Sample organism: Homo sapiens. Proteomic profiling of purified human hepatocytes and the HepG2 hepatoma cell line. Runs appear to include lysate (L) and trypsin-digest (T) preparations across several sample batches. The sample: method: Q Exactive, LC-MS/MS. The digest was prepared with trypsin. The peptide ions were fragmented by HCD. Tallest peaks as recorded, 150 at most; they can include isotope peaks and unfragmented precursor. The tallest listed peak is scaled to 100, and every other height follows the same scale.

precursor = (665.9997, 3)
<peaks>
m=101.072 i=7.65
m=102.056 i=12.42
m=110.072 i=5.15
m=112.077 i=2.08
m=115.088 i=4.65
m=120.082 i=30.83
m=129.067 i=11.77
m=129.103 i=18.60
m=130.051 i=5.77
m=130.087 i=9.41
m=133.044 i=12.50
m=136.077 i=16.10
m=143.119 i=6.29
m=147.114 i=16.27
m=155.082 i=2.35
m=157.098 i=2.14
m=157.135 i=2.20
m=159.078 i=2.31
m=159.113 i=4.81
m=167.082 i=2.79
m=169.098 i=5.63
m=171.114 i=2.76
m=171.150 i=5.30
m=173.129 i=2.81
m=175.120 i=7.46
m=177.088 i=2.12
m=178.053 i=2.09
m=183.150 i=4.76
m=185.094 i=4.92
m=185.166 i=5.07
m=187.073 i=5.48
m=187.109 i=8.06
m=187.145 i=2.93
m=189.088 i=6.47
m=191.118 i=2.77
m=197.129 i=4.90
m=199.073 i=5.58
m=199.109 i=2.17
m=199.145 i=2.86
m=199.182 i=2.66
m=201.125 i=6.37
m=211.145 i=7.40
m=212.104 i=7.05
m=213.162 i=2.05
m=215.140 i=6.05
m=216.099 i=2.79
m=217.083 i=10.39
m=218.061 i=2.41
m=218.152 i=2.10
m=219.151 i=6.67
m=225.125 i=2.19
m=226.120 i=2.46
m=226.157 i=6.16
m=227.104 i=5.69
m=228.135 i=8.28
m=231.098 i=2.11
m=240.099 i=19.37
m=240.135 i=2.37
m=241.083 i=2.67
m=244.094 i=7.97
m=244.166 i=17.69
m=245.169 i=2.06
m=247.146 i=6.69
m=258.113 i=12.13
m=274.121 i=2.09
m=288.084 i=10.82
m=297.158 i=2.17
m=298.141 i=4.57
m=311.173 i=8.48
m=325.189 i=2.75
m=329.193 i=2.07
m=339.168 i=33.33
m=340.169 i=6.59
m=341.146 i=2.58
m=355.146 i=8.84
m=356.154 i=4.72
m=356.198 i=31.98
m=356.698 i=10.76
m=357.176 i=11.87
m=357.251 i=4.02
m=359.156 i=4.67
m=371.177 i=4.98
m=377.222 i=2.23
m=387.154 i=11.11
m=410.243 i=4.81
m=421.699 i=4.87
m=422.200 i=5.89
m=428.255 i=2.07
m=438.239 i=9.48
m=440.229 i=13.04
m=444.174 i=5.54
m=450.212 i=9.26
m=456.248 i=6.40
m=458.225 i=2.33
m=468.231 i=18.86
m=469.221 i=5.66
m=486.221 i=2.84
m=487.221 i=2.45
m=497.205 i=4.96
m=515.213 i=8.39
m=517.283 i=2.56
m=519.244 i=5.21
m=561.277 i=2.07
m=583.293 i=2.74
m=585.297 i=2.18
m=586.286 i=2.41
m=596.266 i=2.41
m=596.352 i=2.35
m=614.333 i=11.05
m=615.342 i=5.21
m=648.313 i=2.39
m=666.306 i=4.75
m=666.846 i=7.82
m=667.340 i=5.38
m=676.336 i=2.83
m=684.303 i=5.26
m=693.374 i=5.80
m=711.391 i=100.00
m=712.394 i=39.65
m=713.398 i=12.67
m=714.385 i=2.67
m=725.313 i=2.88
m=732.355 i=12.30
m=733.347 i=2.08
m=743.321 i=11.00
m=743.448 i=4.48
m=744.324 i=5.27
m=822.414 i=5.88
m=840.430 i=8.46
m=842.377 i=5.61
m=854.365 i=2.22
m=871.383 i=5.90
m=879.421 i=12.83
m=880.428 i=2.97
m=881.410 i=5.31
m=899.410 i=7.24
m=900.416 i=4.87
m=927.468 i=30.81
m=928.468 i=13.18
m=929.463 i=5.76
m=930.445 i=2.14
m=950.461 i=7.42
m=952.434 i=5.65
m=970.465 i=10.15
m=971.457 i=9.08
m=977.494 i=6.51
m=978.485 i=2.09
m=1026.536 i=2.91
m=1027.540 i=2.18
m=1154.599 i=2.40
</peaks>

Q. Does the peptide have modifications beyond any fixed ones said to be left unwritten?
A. Reportable modification: yes; deamidation on N5 and carbamidomethylation on C16.

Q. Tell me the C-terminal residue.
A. Lysine (K)

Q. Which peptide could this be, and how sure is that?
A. EQVVN[Deamidated]GDVGAVSEPPC[Carbamidomethyl]LPK - very high

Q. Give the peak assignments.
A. imm. Q at 101.072 | a1 at 102.056 | internal-GA at 129.067 | y1-H2O at 129.103 | y1-NH3 at 130.087 | imm. C(cam) at 133.044 | internal-AV-CO at 143.119 | y1 at 147.114 | internal-VG at 157.098 | internal-VS-CO at 159.113 | internal-VS-H2O at 169.098 | internal-AV at 171.114 | internal-VV-CO at 171.150 | internal-LP-CO at 183.150 | internal-VS at 187.109 | internal-SE-CO at 189.088 | internal-SE-H2O at 199.073 | internal-EP-CO at 199.109 | internal-VV at 199.145 | internal-LP at 211.145 | internal-SE at 217.083 | y2-H2O at 226.157 | internal-EP at 227.104 | internal-QV at 228.135 | b2-H2O at 240.099 | b2-NH3 at 241.083 | y2 at 244.166 | y2 M+1 at 245.169 | b2 at 258.113 | internal-N[Deamidated]GD at 288.084 | b3-H2O at 339.168 | b3-H2O M+1 at 340.169 | internal-PPC[Carbamidomethyl] at 355.146 | y6^2+ at 356.198 | y6^2+ M+1 at 356.698 | b3 at 357.176 | y3 at 357.251 | internal-PC[Carbamidomethyl]L at 371.177 | internal-VN[Deamidated]GD at 387.154 | a4 at 428.255 | b4-H2O at 438.239 | b4 at 456.248 | internal-PPC[Carbamidomethyl]L at 468.231 | y4 at 517.283 | y5 at 614.333 | y13-NH3^2+ at 676.336 | y6 at 711.391 | y6 M+1 at 712.394 | y6 M+2 at 713.398 | b7-H2O at 725.313 | b7 at 743.321 | b7 M+1 at 744.324 | y7-H2O at 822.414 | y7 at 840.430 | b8 at 842.377 | b9-H2O at 881.410 | b9 at 899.410 | b9 M+1 at 900.416 | y8 at 927.468 | y8 M+1 at 928.468 | y8 M+2 at 929.463 | b10-H2O at 952.434 | b10 at 970.465 | y9 at 1026.536 | y9 M+1 at 1027.540 | y11 at 1154.599